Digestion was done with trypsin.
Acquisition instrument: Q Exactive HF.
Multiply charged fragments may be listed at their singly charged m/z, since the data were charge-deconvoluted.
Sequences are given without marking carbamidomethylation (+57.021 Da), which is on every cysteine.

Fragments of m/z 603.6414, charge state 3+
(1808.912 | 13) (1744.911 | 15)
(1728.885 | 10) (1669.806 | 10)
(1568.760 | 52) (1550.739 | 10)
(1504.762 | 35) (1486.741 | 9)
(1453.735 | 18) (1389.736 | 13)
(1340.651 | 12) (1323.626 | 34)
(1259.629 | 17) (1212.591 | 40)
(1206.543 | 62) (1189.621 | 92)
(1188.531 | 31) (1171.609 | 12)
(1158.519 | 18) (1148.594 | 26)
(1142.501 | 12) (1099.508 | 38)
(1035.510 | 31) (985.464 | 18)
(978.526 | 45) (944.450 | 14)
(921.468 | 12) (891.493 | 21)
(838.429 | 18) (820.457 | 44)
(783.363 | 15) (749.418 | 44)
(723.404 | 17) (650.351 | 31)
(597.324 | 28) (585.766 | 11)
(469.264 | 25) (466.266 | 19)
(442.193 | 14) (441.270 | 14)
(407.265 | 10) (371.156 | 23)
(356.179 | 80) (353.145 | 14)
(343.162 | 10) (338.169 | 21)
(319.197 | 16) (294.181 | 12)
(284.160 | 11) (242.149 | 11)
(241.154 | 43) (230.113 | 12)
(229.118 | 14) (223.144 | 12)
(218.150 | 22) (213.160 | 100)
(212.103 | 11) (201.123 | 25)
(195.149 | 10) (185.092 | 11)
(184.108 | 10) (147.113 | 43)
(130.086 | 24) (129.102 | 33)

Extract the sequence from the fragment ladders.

A precursor at m/z 603.6414 with charge 3+ means a neutral mass of 1807.902 Da.

y ions: C-terminus first, starting mass water plus a proton (19.018):
y1 147.113: +128.095 = K
y2 218.150: +71.037 = A
y3 319.197: +101.047 = T
y4 466.266: +147.069 = F
y6 723.404: +257.138 = a gap (could be E + K, or R + T, in either order)
y7 838.429: +115.025 = D
y8 985.464: +147.035 = M(+15.99)
y9 1099.508: +114.044 = N
y10 1212.591: +113.083 = L/I
y11 1340.651: +128.060 = Q
y12 1453.735: +113.084 = L/I
y13 1568.760: +115.025 = D
y14 1669.806: +101.046 = T
Taking the last y ion from MH+ leaves 139.10 = L/I with the terminal +26.02

b ions, from the N-terminus, starting at a proton (1.007):
b(n) 241.154: +240.147 = residues not identified by this step
b(n) 356.179: +115.025 = D
b(n) 469.264: +113.085 = L/I
b(n) 597.324: +128.060 = Q

That gives [+26.0157]-LTDLQLNM[+15.9949]D<257.138>FTAK; these steps do not settle the rest. Read L as L or I.

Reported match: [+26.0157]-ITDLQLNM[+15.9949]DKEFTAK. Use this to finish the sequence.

Gap 257.138 -> KE (257.138)
Total: 1807.903 Da calculated, 1807.902 Da from the precursor.

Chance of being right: 0.85
Annotated peaks:
| m/z | ion |
|---|---|
| 129.102 | y1-H2O |
| 130.086 | y1-NH3 |
| 147.113 | y1 |
| 201.123 | y2-NH3 |
| 213.160 | a2 |
| 218.150 | y2 |
| 223.144 | b2-H2O |
| 229.118 | int(DL) |
| 241.154 | b2 |
| 242.149 | int(LQ) |
| 319.197 | y3 |
| 338.169 | b3-H2O |
| 356.179 | b3 |
| 441.270 | a4 |
| 466.266 | y4 |
| 469.264 | b4 |
| 597.324 | b5 |
| 723.404 | y6 |
| 838.429 | y7 |
| 921.468 | y8-CH4SO |
| 985.464 | y8 |
| 1035.510 | y9-CH4SO |
| 1099.508 | y9 |
| 1148.594 | y10-CH4SO |
| 1212.591 | y10 |
| 1323.626 | y11-NH3 |
| 1340.651 | y11 |
| 1389.736 | y12-CH4SO |
| 1453.735 | y12 |
| 1504.762 | y13-CH4SO |
| 1550.739 | y13-H2O |
| 1568.760 | y13 |
| 1669.806 | y14 |
| 1808.912 | precursor |